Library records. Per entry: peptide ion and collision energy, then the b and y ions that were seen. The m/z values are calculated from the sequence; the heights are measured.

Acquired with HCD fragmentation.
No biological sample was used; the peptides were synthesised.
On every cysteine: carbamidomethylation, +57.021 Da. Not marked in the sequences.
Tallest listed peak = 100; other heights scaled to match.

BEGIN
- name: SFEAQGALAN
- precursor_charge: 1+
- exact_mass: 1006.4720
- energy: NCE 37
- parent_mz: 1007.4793
Ion m/z	RelativeIntensity %	assignment
133.061	15	y1+
204.098	20	y2+
235.108	100	b2+
364.150	63	b3+
388.219	2	y4+
435.187	24	b4+
563.246	6	b5+
620.267	8	b6+
691.305	4	b7+
END

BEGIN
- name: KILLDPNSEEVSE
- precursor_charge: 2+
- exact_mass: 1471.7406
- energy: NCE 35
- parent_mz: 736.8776
Ion m/z	RelativeIntensity %	assignment
148.060	44	y1+
235.092	100	y2+
242.186	6	b2+
334.161	4	y3+
355.270	8	b3+
441.258	3	b8++
468.354	15	b4+
505.779	1	b9++
570.301	2	b10++
583.381	38	b5+
794.477	7	b7+
881.509	6	b8+
890.374	2	y8+
1010.552	13	b9+
1139.594	27	b10+
1238.663	6	b11+
END

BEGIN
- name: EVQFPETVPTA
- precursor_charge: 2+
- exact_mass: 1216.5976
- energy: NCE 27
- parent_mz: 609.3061
Ion m/z	RelativeIntensity %	assignment
191.103	8	y2+
288.155	100	y3+
357.177	8	b3+
387.224	4	y4+
504.245	9	b4+
714.367	6	y7+
831.388	7	b7+
930.457	17	b8+
END

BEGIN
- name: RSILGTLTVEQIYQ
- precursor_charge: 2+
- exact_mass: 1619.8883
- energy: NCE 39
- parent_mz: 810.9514
Ion m/z	RelativeIntensity %	assignment
147.076	100	y1+
244.140	3	b2+
310.140	69	y2+
357.224	6	b3+
371.235	2	b7++
421.758	13	b8++
470.309	10	b4+
527.330	6	b5+
628.378	18	b6+
656.385	1	b12++
741.462	20	b7+
842.509	32	b8+
941.578	23	b9+
1070.620	54	b10+
1198.679	47	b11+
1311.763	7	b12+
1474.826	1	b13+
END

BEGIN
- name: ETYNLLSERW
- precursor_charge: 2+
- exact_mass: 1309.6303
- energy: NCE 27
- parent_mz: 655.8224
Ion m/z	RelativeIntensity %	assignment
205.097	16	y1+
231.098	10	b2+
361.198	11	y2+
394.161	2	b3+
490.241	7	y3+
508.204	6	b4+
540.777	3	y8++
577.273	100	y4+
591.301	2	y9++
621.288	13	b5+
690.357	98	y5+
734.372	2	b6+
803.441	39	y6+
917.484	38	y7+
1080.547	28	y8+
1106.548	6	b9+
END

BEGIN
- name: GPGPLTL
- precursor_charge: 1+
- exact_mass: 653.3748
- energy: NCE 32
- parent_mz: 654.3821
Ion m/z	RelativeIntensity %	assignment
132.102	3	y1+
155.081	51	b2+
212.103	21	b3+
233.150	30	y2+
309.156	21	b4+
346.234	4	y3+
422.240	100	b5+
443.286	51	y4+
500.308	14	y5+
523.287	46	b6+
597.361	26	y6+
END

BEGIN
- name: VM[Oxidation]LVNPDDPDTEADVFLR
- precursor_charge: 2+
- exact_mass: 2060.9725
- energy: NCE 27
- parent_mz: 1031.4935
Ion m/z	RelativeIntensity %	assignment
175.119	4	y1+
247.111	46	b2+
288.203	4	y2+
360.195	72	b3+
435.271	10	y3+
459.264	37	b4+
534.340	9	y4+
573.307	31	b5+
649.367	4	y5+
670.359	1	b6+
720.404	6	y6+
745.344	14	y13++
785.386	2	b7+
802.365	14	y14++
849.446	3	y7+
900.413	7	b8+
908.442	5	y16++
950.494	8	y8+
981.959	1	y17++
1065.521	2	y9+
1162.574	56	y10+
1277.601	14	y11+
1392.628	7	y12+
1489.681	100	y13+
1603.724	52	y14+
1702.792	10	y15+
1815.876	4	y16+
END

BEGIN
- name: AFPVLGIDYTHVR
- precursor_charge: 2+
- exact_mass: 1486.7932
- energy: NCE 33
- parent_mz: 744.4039
Ion m/z	RelativeIntensity %	assignment
175.119	19	y1+
219.113	13	b2+
274.187	9	y2+
316.166	19	b3+
411.246	6	y3+
415.234	10	b4+
480.749	5	y8++
512.294	8	y4+
528.318	4	b5+
537.291	23	y9++
585.340	3	b6+
586.825	5	y10++
635.351	61	y11++
675.357	29	y5+
708.885	4	y12++
790.384	38	y6+
813.451	2	b8+
903.468	16	y7+
960.490	100	y8+
1073.574	78	y9+
1172.642	17	y10+
1269.695	24	y11+
END

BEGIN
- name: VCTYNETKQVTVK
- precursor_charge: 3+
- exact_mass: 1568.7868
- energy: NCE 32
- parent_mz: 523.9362
Ion m/z	RelativeIntensity %	assignment
147.113	33	y1+
246.181	15	y2+
260.106	27	b2+
347.229	20	y3+
351.729	1	y6++
361.154	4	b3+
402.253	7	y7++
446.297	9	y4+
466.774	2	y8++
523.796	35	y9++
562.756	1	b9++
574.356	16	y5+
605.327	37	y10++
655.851	100	y11++
662.814	1	b11++
702.451	13	y6+
735.867	98	y12++
803.499	20	y7+
932.541	15	y8+
1046.584	25	y9+
1124.504	3	b9+
1209.647	9	y10+
END

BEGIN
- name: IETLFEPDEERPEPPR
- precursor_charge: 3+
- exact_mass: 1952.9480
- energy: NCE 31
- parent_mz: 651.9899
Ion m/z	RelativeIntensity %	assignment
175.119	7	y1+
243.134	43	b2+
344.182	21	b3+
369.224	42	y3+
376.214	7	y6++
440.735	11	y7++
505.257	26	y8++
562.770	3	y9++
595.320	9	y5+
611.297	90	y10++
675.818	31	y11++
749.352	100	y12++
751.421	2	y6+
805.894	31	y13++
856.418	86	y14++
920.939	17	y15++
1221.586	1	y10+
END

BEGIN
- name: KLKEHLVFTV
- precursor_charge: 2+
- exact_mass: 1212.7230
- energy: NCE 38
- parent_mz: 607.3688
Ion m/z	RelativeIntensity %	assignment
110.071	20	immonium H
118.086	24	y1+
219.134	100	y2+
242.186	13	b2+
318.695	7	b5++
366.202	8	y3+
370.281	10	b3+
375.237	43	b6++
424.771	37	b7++
498.305	7	b8++
499.324	7	b4+
548.829	4	b9++
636.383	30	b5+
749.467	43	b6+
848.535	45	b7+
995.604	14	b8+
1085.635	5	y9+
END

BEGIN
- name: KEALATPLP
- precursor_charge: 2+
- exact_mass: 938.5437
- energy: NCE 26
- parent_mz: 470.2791
Ion m/z	RelativeIntensity %	assignment
116.071	100	y1+
229.155	4	y2+
326.207	6	y3+
356.205	11	b7++
412.747	3	b8++
427.255	4	y4+
442.266	2	b4+
513.303	7	b5+
614.351	37	b6+
682.413	2	y7+
711.404	4	b7+
824.488	94	b8+
END

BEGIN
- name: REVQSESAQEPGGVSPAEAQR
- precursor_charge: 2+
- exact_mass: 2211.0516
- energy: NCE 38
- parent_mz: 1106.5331
Ion m/z	RelativeIntensity %	assignment
175.119	57	y1+
286.151	25	b2+
303.178	7	y2+
374.215	57	y3+
513.278	7	b4+
600.310	7	b5+
671.347	21	y6+
729.353	25	b6+
758.379	18	y7+
816.385	11	b7+
887.422	7	b8+
1015.480	21	b9+
1068.543	100	y11+
1144.523	64	b10+
1197.586	7	y12+
1355.619	11	b13+
1396.682	14	y14+
1454.687	11	b14+
1483.714	21	y15+
1541.719	14	b15+
1838.852	11	b18+
END